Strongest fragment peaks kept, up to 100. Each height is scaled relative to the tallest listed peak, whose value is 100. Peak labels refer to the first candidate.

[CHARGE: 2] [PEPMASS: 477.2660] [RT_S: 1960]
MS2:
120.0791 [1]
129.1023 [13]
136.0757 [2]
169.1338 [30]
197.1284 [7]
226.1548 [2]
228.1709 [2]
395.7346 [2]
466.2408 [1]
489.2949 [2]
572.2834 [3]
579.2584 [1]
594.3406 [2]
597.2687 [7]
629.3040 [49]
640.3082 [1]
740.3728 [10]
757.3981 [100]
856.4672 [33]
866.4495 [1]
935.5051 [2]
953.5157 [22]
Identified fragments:
572.2834,y(4)
629.3040,y(5) +G
757.3981,y(6) +K
856.4672,y(7) +V
197.1284,b(2) +PV
740.3728,y(6)-NH3
169.1338,a(2)
953.5157,p
228.1709,int VK
489.2949,int KGFR
120.0791,F immonium
136.0757,Y immonium
Match: PVKGFRSY, almost certain, 99%
Precursor error: +4.6 ppm; Matched intensity: 89%; Protein's organism: Homo sapiens; Observed mass: 952.517 Da

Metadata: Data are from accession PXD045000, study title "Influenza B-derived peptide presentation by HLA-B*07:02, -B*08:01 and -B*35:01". Sample source (organism): Homo sapiens. Conditions of this sample: strain: C1R.B*35:01; material: B-lymphoblastoid cells; genotype: transfected with HLA-B*35:01; treatment: uninfected; extract: HLA class I peptides immunopurified with W6/32 antibody; fraction: pool 6. Data were acquired on peptides that had not been treated with a protease. Spectrometer: Q Exactive.